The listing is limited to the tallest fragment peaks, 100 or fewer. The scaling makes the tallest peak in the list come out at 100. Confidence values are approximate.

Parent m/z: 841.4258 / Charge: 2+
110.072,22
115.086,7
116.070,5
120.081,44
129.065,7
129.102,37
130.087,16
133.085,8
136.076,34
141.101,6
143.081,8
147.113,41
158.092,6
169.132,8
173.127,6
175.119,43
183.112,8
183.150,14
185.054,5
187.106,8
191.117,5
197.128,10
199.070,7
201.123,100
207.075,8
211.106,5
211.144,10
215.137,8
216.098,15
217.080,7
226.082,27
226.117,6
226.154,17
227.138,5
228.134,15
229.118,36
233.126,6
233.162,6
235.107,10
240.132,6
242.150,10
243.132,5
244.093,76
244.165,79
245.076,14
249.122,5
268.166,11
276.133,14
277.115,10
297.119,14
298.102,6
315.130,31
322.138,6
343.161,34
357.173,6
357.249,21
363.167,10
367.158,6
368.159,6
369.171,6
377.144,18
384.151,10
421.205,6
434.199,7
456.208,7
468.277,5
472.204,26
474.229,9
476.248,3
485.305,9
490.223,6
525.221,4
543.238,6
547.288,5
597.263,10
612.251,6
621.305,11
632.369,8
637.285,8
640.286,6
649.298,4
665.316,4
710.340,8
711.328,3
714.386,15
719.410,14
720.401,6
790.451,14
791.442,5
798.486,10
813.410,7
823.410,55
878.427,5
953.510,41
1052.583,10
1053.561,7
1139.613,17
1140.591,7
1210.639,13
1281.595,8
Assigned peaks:
y1: 147.11
y2: 244.17
y3: 357.25
y4: 485.31
y5: 632.37
y6: 719.41
y7: 790.45
y8: 953.51
y9: 1052.58
y10: 1139.61
y11: 1210.64
b2: 229.12
b3: 343.16
b4: 472.20
b5: 543.24
y1-H2O: 129.10
y1-NH3: 130.09
y2-H2O: 226.15
y2-NH3: 227.14
y4-NH3: 468.28
b2-H2O: 211.11
b5-H2O: 525.22
b6-H2O: 612.25
b7-H2O: 711.33
a2: 201.12
internal LP-CO: 183.15
internal SV: 187.11
internal LP: 211.14
internal NE-CO: 216.10
internal NE-H2O: 226.08
internal IN: 228.13
internal YA: 235.11
internal QL: 242.15
internal NE: 244.09
internal FQ: 276.13
internal NEA-H2O: 297.12
internal NEA: 315.13
internal YAS: 322.14
internal SFQ: 363.17
internal ASVY: 421.21
internal SFQL: 476.25
imm F: 120.08
imm Y: 136.08
Likeliest peptide: DINEASVYASFQLPK (prob. 0.99)
Matched intensity: 64%
Order not fixed by the main ion series: D1-I2

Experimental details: Species listed for the study: Spodoptera frugiperda and Trichoplusia ni. Conditions of this sample: strain: Sf21; material: cells; extract: tryptic peptides, high pH reversed-phase prefractionated; method: MaxQuant Andromeda peak list, HCD FTMS. Protein digestion was performed with trypsin. The software merged each recognised isotope cluster into one peak at charge 1.